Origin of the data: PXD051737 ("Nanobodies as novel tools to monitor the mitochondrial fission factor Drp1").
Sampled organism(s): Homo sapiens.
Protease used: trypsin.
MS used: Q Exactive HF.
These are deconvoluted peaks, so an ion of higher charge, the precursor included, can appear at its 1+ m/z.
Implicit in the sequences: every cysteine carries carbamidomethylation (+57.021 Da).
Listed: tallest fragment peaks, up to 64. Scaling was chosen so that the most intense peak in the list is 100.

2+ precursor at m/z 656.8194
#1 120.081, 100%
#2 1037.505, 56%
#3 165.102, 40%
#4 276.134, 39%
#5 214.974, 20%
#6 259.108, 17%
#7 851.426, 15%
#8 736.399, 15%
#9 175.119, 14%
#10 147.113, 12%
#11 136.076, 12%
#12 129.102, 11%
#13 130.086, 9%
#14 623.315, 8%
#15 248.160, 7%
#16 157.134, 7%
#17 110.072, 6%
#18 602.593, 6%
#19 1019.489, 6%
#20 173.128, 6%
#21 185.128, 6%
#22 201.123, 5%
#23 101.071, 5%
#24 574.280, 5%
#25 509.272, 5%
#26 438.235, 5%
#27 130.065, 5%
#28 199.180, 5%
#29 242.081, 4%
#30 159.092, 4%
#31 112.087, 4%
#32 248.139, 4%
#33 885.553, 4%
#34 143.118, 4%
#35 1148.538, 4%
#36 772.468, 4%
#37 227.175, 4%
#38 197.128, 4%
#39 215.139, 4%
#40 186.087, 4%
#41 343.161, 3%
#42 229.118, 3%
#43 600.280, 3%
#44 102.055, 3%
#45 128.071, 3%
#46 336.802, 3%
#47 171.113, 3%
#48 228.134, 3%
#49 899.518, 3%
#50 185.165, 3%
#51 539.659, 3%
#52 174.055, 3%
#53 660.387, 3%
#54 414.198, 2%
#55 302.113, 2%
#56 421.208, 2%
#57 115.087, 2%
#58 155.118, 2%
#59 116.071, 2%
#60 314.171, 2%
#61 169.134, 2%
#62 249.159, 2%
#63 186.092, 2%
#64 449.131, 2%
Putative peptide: FQWDLNAW[+3.9949]TK
Match probability: 0.90
Formula: C62H85N15O17
Calculated monoisotopic mass: 1311.6248 Da
Matched intensity: 63%
Backbone bonds with an ion: 8 of 9
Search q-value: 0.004
Protein: Transcription intermediary factor 1-beta (TRIM28, Q13263)
Organism: Homo sapiens
Ions assigned: imm Q (101.071); imm F (120.081); y1-H2O+ (129.102); y1-NH3+ (130.086); y1+ (147.113); imm W (159.092); NA internal (186.087); DL-CO internal (201.123); LN internal (228.134); DL internal (229.118); a2+ (248.139); y2+ (248.160); b2-NH3+ (259.108); b2+ (276.134); WD internal (302.113); DLN internal (343.161); DLNA internal (414.198); y3-NH3+ (421.208); y3+ (438.235); y4+ (509.272); y9-H2O++ (574.280); y5+ (623.315); y6+ (736.399); y7+ (851.426); y8-H2O+ (1019.489); y8+ (1037.505)